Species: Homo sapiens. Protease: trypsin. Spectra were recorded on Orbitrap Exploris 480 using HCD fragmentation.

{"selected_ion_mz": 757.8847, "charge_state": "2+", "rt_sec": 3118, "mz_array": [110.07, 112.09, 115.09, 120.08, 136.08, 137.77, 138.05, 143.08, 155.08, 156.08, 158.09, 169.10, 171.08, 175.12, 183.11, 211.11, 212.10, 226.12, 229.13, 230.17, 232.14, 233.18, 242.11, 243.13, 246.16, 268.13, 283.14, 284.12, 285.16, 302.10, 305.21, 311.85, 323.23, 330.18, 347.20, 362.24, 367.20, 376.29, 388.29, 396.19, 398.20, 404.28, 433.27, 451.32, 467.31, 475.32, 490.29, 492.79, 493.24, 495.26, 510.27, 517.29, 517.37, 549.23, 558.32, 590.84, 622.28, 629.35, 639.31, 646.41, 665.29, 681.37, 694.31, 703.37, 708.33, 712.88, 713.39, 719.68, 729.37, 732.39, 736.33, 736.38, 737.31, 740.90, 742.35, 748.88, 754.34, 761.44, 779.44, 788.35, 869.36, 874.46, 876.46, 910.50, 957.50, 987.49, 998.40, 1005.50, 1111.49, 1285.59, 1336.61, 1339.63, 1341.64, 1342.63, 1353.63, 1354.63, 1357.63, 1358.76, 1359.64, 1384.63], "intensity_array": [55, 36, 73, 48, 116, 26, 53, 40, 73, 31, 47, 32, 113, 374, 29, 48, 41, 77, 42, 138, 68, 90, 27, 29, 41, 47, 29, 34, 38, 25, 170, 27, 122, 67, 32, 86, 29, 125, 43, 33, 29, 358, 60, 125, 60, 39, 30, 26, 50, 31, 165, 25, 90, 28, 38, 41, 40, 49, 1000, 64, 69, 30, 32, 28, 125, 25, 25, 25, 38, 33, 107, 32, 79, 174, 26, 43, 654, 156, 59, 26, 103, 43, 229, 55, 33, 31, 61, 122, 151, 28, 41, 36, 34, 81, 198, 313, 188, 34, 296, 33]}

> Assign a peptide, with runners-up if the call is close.
[+304.2071]-VIEDN[+0.9840]EYTAR (99%)

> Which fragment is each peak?
R-NH3 immonium	112.09
Y immonium	136.08
y1-NH3	158.09
y1	175.12
y2-NH3	229.13
internal IE	243.13
y2	246.16
whole tag	305.21
y3-NH3	330.18
y3	347.20
a1	376.29
b1	404.28
y4-NH3	493.24
y4	510.27
b2	517.37
y5-NH3	622.28
y5	639.31
b3	646.41
y6-H2O	736.33
y6-NH3	737.31
parent-H2O 2+	748.88
y6	754.34
b4	761.44
y7	869.36
b5	876.46
b6-H2O	987.49
y8	998.40
b6	1005.50
y9	1111.49

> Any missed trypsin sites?
None were missed.